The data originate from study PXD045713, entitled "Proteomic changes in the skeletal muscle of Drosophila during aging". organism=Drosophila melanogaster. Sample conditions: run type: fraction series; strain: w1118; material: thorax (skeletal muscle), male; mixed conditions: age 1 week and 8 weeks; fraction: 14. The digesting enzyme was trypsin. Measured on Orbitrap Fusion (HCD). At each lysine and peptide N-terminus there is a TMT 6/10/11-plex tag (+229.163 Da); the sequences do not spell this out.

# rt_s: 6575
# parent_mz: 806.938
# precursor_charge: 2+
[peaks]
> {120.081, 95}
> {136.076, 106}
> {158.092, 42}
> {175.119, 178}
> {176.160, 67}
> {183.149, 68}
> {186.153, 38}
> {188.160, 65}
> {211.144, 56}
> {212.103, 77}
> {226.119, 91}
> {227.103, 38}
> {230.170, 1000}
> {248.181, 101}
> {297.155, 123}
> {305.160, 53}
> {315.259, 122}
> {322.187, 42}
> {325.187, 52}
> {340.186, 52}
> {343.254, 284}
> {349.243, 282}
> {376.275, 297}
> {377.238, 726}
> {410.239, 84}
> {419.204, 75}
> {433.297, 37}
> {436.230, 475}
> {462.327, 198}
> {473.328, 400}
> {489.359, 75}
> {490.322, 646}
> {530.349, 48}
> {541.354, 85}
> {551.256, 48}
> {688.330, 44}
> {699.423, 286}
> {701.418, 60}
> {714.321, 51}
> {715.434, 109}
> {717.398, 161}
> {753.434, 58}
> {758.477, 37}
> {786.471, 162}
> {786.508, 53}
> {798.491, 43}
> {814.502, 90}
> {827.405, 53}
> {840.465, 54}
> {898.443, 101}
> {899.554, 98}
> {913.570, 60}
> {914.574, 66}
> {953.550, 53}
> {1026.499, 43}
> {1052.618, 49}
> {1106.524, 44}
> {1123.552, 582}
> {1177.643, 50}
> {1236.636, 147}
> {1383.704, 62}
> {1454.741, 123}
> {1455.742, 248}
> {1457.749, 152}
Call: FLPQALYDNFR [99%]
PTMs: only the fixed ones
Chemical formula: C74[13C]4H114N17[15N]O19
Share of listed intensity explained: 63%
Species: Drosophila melanogaster
Observed mass: 1611.861 Da
Interpreted peaks: 175.12 y1, 322.19 y2, 436.23 y3, 551.26 y4, 714.32 y5, 827.41 y6, 898.44 y7, 1026.50 y8, 1123.55 y9, 1236.64 y10, 377.24 b1, 490.32 b2, 715.43 b4, 786.47 b5, 899.55 b6, 1177.64 b8, 158.09 y1-NH3, 305.16 y2-NH3, 419.20 y3-NH3, 1106.52 y9-NH3, 349.24 a1, 462.33 a2, 758.48 a5, 183.15 int. LP-CO, 211.14 int. LP, 226.12 int. PQ, 297.16 int. PQA, 410.24 int. LPQA, 688.33 int. PQALYD, 120.08 imm(F), 136.08 imm(Y), 230.17 tag ion